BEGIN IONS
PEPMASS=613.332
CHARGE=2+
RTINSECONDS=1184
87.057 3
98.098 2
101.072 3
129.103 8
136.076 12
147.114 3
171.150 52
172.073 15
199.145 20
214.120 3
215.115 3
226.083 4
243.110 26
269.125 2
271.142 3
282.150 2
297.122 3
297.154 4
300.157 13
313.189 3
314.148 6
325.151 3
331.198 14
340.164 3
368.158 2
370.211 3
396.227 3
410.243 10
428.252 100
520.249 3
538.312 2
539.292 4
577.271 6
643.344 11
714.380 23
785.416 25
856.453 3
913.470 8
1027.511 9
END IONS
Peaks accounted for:
87.057: immonium N
101.072: immonium Q
129.103: y1-H2O
147.114: y1
171.150: a2
172.073: int NG
199.145: b2
214.120: int VN
243.110: int NGA
271.142: int VNG
313.189: b3
314.148: int NGAA
331.198: y3
370.211: b4
410.243: y4-H2O
428.252: y4
539.292: y5-NH3
643.344: y6
714.380: y7
785.416: y8
856.453: y9
913.470: y10
1027.511: y11
Best match: VVNGAAASQPPSK
Conf.: confident
Modified residues: none
Chemical formula: C52H88N16O18
Explained intensity: 84%
Species: Homo sapiens

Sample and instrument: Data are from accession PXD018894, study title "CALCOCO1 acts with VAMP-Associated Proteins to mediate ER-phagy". Species sampled: Homo sapiens. Sample conditions: strain: Flp-In T-REx HEK293; material: cell lysate; genotype: stable expression of EGFP-CALCOCO1; treatment: bait: EGFP-CALCOCO1; extract: GFP immunoprecipitate. Cleavage enzyme: trypsin. Spectra from Q Exactive, fragmentation method HCD.